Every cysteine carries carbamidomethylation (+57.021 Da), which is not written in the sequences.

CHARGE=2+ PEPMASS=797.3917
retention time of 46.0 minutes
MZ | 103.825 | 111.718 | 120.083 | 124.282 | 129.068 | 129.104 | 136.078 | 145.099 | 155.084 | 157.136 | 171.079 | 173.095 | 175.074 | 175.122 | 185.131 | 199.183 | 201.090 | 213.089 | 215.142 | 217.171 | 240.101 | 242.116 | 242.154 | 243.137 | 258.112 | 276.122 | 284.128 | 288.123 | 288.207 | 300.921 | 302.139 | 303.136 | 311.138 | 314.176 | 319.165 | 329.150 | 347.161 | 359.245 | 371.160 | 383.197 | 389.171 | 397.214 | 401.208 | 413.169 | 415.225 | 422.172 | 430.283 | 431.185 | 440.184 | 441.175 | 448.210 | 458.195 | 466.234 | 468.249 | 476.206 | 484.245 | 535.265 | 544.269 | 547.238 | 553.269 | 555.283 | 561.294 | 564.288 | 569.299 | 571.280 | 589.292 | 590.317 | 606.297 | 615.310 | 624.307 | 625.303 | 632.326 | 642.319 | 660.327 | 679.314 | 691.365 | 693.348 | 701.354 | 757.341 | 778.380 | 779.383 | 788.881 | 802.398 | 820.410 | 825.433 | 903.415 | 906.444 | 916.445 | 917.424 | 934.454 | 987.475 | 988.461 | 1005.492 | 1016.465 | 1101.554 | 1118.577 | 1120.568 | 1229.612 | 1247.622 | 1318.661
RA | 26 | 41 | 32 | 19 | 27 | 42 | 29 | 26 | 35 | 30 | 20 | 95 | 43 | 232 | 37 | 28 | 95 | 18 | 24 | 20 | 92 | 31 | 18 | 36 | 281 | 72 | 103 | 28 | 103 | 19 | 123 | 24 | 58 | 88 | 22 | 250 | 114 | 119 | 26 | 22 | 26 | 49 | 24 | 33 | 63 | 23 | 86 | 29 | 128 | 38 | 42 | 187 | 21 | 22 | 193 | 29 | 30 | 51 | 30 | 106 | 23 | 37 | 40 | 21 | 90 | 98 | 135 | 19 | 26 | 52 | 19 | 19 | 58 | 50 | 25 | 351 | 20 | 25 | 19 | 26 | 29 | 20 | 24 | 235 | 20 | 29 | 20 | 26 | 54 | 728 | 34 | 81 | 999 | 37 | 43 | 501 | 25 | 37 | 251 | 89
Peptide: SSTAELANETCAAIR, 99%
Modifications: only the fixed ones
Elemental formula: C63H108N20O26S
Theoretical neutral mass: 1592.7464 Da
Mass error: +14.1 ppm
Explained intensity: 80%
Backbone bonds with an ion: 13 of 14
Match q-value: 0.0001
Source protein: Triosephosphate isomerase (tpiA, A0A1D2K0X9)
Position in protein: 177-191
Species: Brochothrix thermosphacta
Precursor neutral mass: 1592.769 Da
Order not shown by the fragments: none
Ions assigned: 145.099: int TA-CO | 155.084: int TA-H2O | 157.136: int LA-CO | 173.095: int TA | 175.074: b2 | 175.122: y1 | 185.131: int LA | 201.090: int AE | 215.142: int EL-CO | 243.137: int EL | 258.112: b3-H2O | 276.122: b3 | 284.128: int TAE-H2O | 288.207: y2 | 302.139: int TAE | 314.176: int AEL | 319.165: a4 | 329.150: b4-H2O | 347.161: b4 | 359.245: y3 | 389.171: int STAE | 415.225: int TAEL | 430.283: y4 | 448.210: a5 | 458.195: b5-H2O | 476.206: b5 | 561.294: a6 | 571.280: b6-H2O | 589.292: b6 | 590.317: y5 | 615.310: y11-H2O 2+ | 642.319: b7-H2O | 660.327: b7 | 691.365: y6 | 701.354: y13-H2O 2+ | 757.341: b8-NH3 | 788.881: p-NH3 2+ | 802.398: y7-H2O | 820.410: y7 | 903.415: b9 | 916.445: y8-H2O | 917.424: y8-NH3 | 934.454: y8 | 987.475: y9-H2O | 988.461: y9-NH3 | 1005.492: y9 | 1101.554: y10-NH3 | 1118.577: y10 | 1229.612: y11-H2O | 1247.622: y11 | 1318.661: y12

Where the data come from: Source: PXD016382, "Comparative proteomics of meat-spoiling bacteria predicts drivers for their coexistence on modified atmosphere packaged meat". Experimental condition: material: bacterial cells; medium: meat simulation medium; time: exponential growth phase. The digesting enzyme was trypsin. Mass spectrometer: Q Exactive HF-X. Fragmentation method: HCD.